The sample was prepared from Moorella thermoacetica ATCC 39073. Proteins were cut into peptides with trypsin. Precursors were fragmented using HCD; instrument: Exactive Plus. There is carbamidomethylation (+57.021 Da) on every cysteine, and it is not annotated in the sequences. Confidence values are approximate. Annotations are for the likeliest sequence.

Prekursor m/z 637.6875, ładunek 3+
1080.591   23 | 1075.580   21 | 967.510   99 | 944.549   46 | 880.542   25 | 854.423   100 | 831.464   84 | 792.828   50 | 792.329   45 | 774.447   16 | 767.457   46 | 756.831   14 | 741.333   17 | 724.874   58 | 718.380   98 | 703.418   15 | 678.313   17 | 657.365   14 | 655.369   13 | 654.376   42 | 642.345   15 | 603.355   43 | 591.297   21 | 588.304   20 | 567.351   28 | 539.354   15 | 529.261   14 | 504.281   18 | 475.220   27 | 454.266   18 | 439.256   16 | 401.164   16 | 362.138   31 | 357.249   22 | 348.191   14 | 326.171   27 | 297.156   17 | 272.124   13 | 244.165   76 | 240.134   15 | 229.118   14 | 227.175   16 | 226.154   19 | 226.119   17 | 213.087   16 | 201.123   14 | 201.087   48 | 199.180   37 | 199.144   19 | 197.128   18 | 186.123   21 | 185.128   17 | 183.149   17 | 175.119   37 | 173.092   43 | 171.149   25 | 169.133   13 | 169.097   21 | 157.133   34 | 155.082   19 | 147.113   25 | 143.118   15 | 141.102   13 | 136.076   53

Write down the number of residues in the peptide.
It contains 17 residues.

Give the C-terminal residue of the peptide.
Lysine, i.e. K.

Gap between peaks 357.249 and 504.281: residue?
A gap of 147.032 fits methionine (M) with oxidation, residue mass 147.035.

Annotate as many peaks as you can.
y_1 147.11
y_2 244.17
y_3 357.25
y_4 504.28
y_5 603.36
y_6 718.38
y_7 831.46
y_8 944.55
b_2 201.09
b_3 272.12
b_4 401.16
b_5 529.26
b_8 854.42
b_9 967.51
b_10 1080.59
y_2-18 226.15
y_5-64 539.35
a_2 173.09
int LI-28 199.18
int DL-28 201.12
int PD 213.09
int LI 227.18
int DL 229.12
int PDL 326.17
int DVM(ox) 362.14
int PDLI 439.26
int KPDL 454.27
int LDVM(ox) 475.22

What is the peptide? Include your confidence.
AEAEKPDLIILDVM(ox)LPK
Assignment confidence: 0.99
Competing matches: none in contention

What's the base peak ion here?
m/z 854.423 is assigned as b_8, that is, the first 8 residues (AEAEKPDL), charge 1+.

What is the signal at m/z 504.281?
That's y_4 at m/z 504.281, in other words the last 4 residues (MLPK), charge 1+.